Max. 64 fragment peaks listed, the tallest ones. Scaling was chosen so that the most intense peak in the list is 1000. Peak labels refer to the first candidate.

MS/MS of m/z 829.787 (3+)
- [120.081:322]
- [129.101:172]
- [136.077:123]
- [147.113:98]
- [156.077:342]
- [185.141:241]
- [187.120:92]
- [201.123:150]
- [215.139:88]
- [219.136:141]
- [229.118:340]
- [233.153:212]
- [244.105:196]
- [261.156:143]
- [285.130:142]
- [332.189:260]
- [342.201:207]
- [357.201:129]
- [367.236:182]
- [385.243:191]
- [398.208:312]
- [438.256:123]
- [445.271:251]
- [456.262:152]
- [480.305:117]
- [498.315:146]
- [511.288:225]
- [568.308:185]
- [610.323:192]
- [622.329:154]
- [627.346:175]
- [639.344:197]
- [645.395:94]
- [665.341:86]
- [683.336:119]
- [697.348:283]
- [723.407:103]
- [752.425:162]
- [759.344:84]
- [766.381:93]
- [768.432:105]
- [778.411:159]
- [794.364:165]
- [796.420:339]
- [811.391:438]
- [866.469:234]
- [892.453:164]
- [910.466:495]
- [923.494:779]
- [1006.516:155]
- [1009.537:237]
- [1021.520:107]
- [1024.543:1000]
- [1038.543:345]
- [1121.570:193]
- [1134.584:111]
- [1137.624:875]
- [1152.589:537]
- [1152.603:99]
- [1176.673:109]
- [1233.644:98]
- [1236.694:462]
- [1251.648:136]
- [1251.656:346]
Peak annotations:
y1	156.077
y3	398.208
y4	511.288
y5	639.344
y6	752.425
y7	866.469
y8	923.494
y9	1024.543
y10	1137.624
y11	1236.694
b2	229.118
b3	342.201
b6	610.323
b7	697.348
b8	796.420
b10	1038.543
b11	1152.589
b12	1251.656
b8-H2O	778.411
b10-NH3	1021.520
b11-H2O	1134.584
b12-H2O	1233.644
a2	201.123
internal-IT	215.139
internal-PNGSVL	568.308
Call: IDIPNGSVLENVVITGNLQILEH
Reliability: high
Modifications: none
Elemental formula: C110H183N29O36
Monoisotopic mass: 2486.3381 Da
Intensity explained: 55%
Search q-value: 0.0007
Measured neutral mass: 2486.339 Da
Order not fixed by the main ion series: I1-D2, P4-G6, L9-E10, L21-E22

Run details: Enzyme used for proteolysis: trypsin.